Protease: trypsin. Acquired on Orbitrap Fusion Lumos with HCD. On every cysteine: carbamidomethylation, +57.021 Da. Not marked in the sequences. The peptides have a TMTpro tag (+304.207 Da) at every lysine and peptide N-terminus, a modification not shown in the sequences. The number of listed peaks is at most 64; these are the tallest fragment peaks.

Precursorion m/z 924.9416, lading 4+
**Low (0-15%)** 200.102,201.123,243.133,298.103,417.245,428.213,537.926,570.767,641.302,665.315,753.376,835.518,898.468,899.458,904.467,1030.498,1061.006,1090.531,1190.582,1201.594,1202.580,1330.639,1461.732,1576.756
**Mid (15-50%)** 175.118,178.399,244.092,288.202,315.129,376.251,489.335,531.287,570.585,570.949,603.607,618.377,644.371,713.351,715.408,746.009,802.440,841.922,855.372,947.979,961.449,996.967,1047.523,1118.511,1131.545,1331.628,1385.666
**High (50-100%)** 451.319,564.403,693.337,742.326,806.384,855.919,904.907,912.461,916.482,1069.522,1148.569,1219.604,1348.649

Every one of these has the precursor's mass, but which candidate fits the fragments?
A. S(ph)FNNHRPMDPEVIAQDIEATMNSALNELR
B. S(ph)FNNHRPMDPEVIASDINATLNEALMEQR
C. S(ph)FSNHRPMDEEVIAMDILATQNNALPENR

A = S(ph)FNNHRPMDPEVIAQDIEATMNSALNELR.

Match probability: 99%
Annotation:
mz,ion
175.118,y1
200.102,int AQ
243.133,int IE
244.092,int QD
288.202,y2
315.129,int AQD
417.245,y3
428.213,int IAQD
531.287,y4
570.585,b11(3+)
570.767,b6(2+)
603.607,b12(3+)
641.302,b13(3+)
644.371,y5
693.337,b9-H3PO4(2+)
715.408,y6
742.326,b9(2+)
746.009,b16(3+)
802.440,y7
806.384,b11-H3PO4(2+)
855.372,b11(2+)
855.919,b12-H3PO4(2+)
898.468,y8-H2O
899.458,y8-NH3
904.907,b12(2+)
912.461,b13-H3PO4(2+)
916.482,y8
947.979,b14-H3PO4(2+)
961.449,b13(2+)
996.967,b14(2+)
1030.498,y9-NH3
1047.523,y9
1061.006,b15(2+)
1069.522,b16-H3PO4(2+)
1118.511,b16(2+)
1131.545,y10-NH3
1148.569,y10
1190.582,b18-H3PO4(2+)
1201.594,y11-H2O
1202.580,y11-NH3
1219.604,y11
1330.639,y12-H2O
1331.628,y12-NH3
1348.649,y12
1385.666,b9-H3PO4
1461.732,y13
1576.756,y14